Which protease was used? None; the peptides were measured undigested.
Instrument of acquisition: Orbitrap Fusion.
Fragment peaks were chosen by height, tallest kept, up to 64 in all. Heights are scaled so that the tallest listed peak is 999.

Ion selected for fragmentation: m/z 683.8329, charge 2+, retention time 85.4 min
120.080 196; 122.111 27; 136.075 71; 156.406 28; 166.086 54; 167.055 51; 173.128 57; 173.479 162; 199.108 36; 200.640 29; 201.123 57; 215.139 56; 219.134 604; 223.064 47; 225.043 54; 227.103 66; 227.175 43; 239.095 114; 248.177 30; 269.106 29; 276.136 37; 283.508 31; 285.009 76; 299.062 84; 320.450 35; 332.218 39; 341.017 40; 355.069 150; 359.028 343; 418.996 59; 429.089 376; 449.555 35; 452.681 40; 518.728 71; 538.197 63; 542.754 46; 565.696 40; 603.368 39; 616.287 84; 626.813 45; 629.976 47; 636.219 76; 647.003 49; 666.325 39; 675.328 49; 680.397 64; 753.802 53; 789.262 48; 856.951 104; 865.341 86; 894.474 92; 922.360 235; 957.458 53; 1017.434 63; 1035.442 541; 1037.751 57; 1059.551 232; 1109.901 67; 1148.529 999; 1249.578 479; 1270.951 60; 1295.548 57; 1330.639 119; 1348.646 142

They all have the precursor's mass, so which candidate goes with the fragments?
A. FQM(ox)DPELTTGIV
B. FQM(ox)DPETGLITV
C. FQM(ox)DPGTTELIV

Choice B, FQM(ox)DPETGLITV. Matched b and y fragment ions: 4 for A, 10 for B and 3 for C.

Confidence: secure, 99%
Peak assignments:
120.080 → Imm-F
199.108 → int. PE-CO
201.123 → y(2)-H2O+
215.139 → int. IT
219.134 → y(2)+
227.103 → int. PE
227.175 → int. LI
276.136 → b(2)+
332.218 → y(3)+
538.197 → b(4)+
603.368 → y(6)+
865.341 → b(7)+
922.360 → b(8)+
1017.434 → b(9)-H2O+
1035.442 → b(9)+
1148.529 → b(10)+
1249.578 → b(11)+